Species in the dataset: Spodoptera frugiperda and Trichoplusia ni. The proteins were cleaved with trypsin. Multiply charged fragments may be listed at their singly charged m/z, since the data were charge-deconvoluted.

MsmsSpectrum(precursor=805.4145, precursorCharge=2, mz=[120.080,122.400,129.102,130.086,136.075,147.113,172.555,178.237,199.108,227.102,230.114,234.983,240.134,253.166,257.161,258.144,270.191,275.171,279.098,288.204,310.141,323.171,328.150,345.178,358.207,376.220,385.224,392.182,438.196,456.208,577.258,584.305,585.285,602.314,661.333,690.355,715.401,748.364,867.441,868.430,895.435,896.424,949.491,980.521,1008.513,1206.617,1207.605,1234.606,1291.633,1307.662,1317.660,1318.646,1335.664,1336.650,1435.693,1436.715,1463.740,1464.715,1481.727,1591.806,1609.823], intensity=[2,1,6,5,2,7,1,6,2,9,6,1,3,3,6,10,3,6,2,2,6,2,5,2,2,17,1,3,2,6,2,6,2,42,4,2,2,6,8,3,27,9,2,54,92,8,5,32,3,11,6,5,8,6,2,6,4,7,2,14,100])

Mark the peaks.
120.080 F immonium, 129.102 y1-H2O, 130.086 y1-NH3, 147.113 y1, 199.108 internal PE-CO, 227.102 internal PE, 230.114 internal TQ, 253.166 b2-NH3, 257.161 y2-H2O, 258.144 y2-NH3, 270.191 b2, 275.171 y2, 310.141 internal PET-H2O, 328.150 internal PET, 358.207 y6²⁺, 376.220 y3, 385.224 b3, 456.208 internal PETQ, 584.305 y5-H2O, 585.285 y5-NH3, 602.314 y5, 661.333 b5, 715.401 y6, 748.364 b6, 867.441 a7, 895.435 b7, 949.491 y8, 980.521 a8, 1008.513 b8, 1206.617 a10, 1207.605 y10-H2O, 1234.606 b10, 1307.662 a11, 1317.660 b11-H2O, 1318.646 b11-NH3, 1335.664 b11, 1463.740 b12, 1609.823 precursor

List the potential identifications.
IRDFESFLPETQK, 0.99

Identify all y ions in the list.
y1, y2, y3, y5, y6 and y8.

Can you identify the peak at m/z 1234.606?
The signal at m/z 1234.606 corresponds to b10, namely the first 10 residues (IRDFESFLPE), charge 1+.